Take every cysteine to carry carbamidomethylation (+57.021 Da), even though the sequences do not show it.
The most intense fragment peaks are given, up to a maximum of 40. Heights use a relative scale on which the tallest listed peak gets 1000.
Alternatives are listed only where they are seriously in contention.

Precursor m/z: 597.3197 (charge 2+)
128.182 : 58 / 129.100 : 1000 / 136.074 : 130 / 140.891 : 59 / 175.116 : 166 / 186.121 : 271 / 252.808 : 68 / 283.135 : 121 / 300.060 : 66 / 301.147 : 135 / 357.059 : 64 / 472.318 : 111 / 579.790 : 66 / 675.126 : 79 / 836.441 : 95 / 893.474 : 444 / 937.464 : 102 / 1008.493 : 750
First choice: GKDGSNYIALR
Match confidence: strong
Also possible: none
Mods: none
Molecular formula: C51H84N16O17
Monoisotopic mass: 1192.6200 Da
Precursor mass error: +4.0 ppm
Source protein: 20 kDa chaperonin, chloroplastic (CPN20, O65282)
Taxon: Arabidopsis thaliana
Measured neutral mass: 1192.625 Da
Ion assignments: y_9 (1008.493) | y_8 (893.474) | b_2 (186.121) | y_1 (175.116) | b_3 (301.147) | imm(Y) (136.074) | b_3-H2O (283.135) | y_4 (472.318)

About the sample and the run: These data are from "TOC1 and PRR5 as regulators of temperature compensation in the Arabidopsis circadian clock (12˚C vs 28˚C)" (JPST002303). The sample derives from Arabidopsis thaliana. Protease: trypsin. Mass spectrometer: Orbitrap Exploris 480. Fragmentation method: HCD.